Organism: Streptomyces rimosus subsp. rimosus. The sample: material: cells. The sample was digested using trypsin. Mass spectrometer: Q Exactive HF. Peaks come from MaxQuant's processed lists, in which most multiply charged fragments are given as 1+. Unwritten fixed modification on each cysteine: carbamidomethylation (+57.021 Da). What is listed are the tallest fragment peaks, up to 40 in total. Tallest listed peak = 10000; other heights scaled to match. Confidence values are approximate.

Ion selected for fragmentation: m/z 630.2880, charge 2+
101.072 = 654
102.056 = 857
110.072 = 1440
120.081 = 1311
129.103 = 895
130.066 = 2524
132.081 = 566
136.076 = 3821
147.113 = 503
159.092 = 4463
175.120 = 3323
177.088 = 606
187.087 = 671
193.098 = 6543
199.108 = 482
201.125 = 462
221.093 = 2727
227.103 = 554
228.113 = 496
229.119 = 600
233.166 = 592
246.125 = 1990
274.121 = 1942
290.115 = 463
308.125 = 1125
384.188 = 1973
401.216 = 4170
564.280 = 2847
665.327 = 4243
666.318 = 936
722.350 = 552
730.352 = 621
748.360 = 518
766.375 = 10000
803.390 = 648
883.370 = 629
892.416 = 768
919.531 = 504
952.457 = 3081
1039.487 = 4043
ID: GYSWTTYPER - 0.99
Modified residues: none; Theoretical neutral mass: 1258.5619 Da; Error: -0.3 ppm; Intensity explained: 79%; Protein: phospholipase C (plcN1, A0ABY3YUT3); Protein positions: 208-217; Taxon: Streptomyces rimosus
Identified fragments: 175.120 [y1]; 401.216 [y3]; 564.280 [y4]; 665.327 [y5]; 766.375 [y6]; 952.457 [y7]; 1039.487 [y8]; 221.093 [b2]; 308.125 [b3]; 384.188 [y3-NH3]; 748.360 [y6-H2O]; 290.115 [b3-H2O]; 193.098 [a2]; 199.108 [internal PE-CO]; 227.103 [internal PE]; 246.125 [internal SW-CO]; 274.121 [internal SW]; 102.056 [imm. E]; 136.076 [imm. Y]; 159.092 [imm. W]